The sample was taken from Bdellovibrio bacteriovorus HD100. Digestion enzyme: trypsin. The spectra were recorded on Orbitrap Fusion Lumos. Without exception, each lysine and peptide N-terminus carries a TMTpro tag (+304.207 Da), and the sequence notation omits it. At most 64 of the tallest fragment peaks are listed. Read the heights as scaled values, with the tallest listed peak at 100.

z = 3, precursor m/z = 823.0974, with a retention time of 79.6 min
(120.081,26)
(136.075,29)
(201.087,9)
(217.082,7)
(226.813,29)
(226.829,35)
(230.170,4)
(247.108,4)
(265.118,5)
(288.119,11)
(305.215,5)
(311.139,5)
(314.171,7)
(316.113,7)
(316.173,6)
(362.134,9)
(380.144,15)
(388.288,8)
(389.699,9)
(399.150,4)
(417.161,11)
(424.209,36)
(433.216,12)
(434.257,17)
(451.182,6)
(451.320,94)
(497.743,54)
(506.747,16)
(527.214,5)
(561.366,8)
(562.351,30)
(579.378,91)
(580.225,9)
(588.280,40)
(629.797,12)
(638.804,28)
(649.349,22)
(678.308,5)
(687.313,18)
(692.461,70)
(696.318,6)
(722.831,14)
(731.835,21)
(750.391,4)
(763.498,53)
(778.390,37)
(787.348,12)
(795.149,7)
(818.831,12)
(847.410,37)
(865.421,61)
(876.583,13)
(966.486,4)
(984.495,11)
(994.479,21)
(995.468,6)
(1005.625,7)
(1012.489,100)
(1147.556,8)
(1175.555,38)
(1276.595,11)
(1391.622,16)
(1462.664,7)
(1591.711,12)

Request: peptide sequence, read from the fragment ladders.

The neutral mass calculated from the precursor m/z 823.0974 and charge 3+ is 2466.270 Da.

Series: y; read from: C-terminus; start: water plus a proton (19.018):
y1 451.320: +432.302 = K(+304.21)
y2 579.378: +128.058 = Q
y3 692.461: +113.083 = L/I
y4 763.498: +71.037 = A
y5 876.583: +113.085 = L/I
y6 1005.625: +129.042 = E
Delta mass, final y ion to intact peptide (MH+): 1461.65 = a stretch of undetermined residues

b series read N-terminus first; origin at a proton (1.007):
b1 434.257: +433.250 = E with the terminal +304.21
b3 649.349: +215.092 = a mass that would fit N + T, or Q + S
b4 778.390: +129.041 = E
b5 865.421: +87.031 = S
b6 1012.489: +147.068 = F
b7 1175.555: +163.066 = Y
b8 1276.595: +101.040 = T
b9 1391.622: +115.027 = D
b10 1462.664: +71.042 = A
b11 1591.711: +129.047 = E

Result: E<gap 215.092>ESFYTDAELALQK, incomplete where a mass is shown. L is written for L/I.

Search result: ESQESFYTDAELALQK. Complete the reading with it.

215.092 = SQ (calculated 215.091)
Whole peptide: calculated 2466.278 Da, measured 2466.270.

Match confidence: almost certain, 99%
Identified fragments:
120.081	immonium F
136.075	immonium Y
201.087	internal AE
217.082	internal ES
247.108	internal YT-H2O
265.118	internal YT
288.119	internal TDA
305.215	cleaved tag
311.139	internal FY
314.171	internal AEL
316.113	internal DAE
362.134	internal YTD-H2O
380.144	internal YTD
417.161	internal TDAE
434.257	b1+
451.182	internal YTDA
451.320	y1+
527.214	internal ESFY
561.366	y2-H2O+
562.351	y2-NH3+
579.378	y2+
649.349	b3+
692.461	y3+
750.391	a4+
763.498	y4+
778.390	b4+
847.410	b5-H2O+
865.421	b5+
876.583	y5+
984.495	a6+
994.479	b6-H2O+
995.468	b6-NH3+
1005.625	y6+
1012.489	b6+
1147.556	a7+
1175.555	b7+
1276.595	b8+
1391.622	b9+
1462.664	b10+
1591.711	b11+